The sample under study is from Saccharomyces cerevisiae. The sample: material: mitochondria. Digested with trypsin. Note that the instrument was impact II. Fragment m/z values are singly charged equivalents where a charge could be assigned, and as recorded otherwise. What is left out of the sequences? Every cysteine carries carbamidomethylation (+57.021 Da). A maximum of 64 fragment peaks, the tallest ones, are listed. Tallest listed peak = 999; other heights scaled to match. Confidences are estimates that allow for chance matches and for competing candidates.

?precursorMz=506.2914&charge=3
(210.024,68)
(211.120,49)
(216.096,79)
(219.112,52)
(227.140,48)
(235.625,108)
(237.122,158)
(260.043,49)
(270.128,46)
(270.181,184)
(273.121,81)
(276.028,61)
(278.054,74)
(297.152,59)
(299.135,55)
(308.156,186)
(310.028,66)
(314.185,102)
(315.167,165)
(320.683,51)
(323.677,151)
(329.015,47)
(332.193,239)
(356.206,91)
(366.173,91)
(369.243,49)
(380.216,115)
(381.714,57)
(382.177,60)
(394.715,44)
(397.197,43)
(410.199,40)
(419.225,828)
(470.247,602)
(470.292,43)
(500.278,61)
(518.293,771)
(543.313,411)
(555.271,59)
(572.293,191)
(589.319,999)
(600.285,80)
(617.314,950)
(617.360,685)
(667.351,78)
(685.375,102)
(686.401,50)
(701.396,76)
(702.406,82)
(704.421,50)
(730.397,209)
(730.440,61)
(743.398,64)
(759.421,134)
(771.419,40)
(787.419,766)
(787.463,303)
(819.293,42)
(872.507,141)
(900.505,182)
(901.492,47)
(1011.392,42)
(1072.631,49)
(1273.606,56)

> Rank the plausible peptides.
ARQNFLGLVVSQGK
Certainty: near certain

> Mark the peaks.
211.120 = b2-NH3 | 216.096 = int SQ | 235.625 = b4 2+ | 270.181 = int GLV | 273.121 = int SQG | 315.167 = y3-NH3 | 332.193 = y3 | 356.206 = b3 | 419.225 = y4 | 470.247 = b4 | 518.293 = y5 | 589.319 = a5 | 600.285 = b5-NH3 | 617.314 = b5 | 617.360 = y6 | 702.406 = a6 | 730.397 = b6 | 730.440 = y7 | 759.421 = a7 | 787.419 = b7 | 787.463 = y8 | 872.507 = a8 | 900.505 = b8